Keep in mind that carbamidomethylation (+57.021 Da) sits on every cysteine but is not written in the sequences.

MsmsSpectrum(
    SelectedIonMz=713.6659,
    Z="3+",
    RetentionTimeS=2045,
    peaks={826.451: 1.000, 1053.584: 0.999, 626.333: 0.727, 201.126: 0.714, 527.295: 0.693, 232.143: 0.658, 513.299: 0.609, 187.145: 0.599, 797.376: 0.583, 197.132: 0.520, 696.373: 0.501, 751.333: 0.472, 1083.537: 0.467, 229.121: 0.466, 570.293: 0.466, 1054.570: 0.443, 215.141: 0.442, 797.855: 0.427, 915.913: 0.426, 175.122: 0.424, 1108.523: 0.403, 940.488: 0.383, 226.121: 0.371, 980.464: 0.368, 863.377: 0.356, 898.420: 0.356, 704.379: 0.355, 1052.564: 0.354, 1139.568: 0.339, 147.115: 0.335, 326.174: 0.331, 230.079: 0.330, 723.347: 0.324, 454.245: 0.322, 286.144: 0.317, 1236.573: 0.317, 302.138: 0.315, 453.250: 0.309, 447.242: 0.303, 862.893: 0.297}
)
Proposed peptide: LTEAMGGGWQQEQFEHYK
Match confidence: 90%
Mods: none; Molecular formula: C95H135N25O30S; Mass error: +10.8 ppm; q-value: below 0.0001; Source protein: Switch-associated protein 70 (SWAP70, Q9UH65); Residues: 146-163; Precursor neutral mass: 2137.976 Da
Peak assignments: y1 = 147.115, a2 = 187.145, b2-H2O = 197.132, b2 = 215.141, internal TEA = 302.138, b3-H2O = 326.174, y3 = 447.242, y5 = 723.347, y13++ = 797.376, y14++ = 862.893, y15++ = 898.420, y7 = 980.464, y8 = 1108.523, y9 = 1236.573

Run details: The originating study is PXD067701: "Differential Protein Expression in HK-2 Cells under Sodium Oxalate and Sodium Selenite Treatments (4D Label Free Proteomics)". Biological source: Homo sapiens. The sample: strain: HK-2; material: cells. Proteolytic enzyme: trypsin. Spectra were acquired by HCD fragmentation; the instrument was Q Exactive.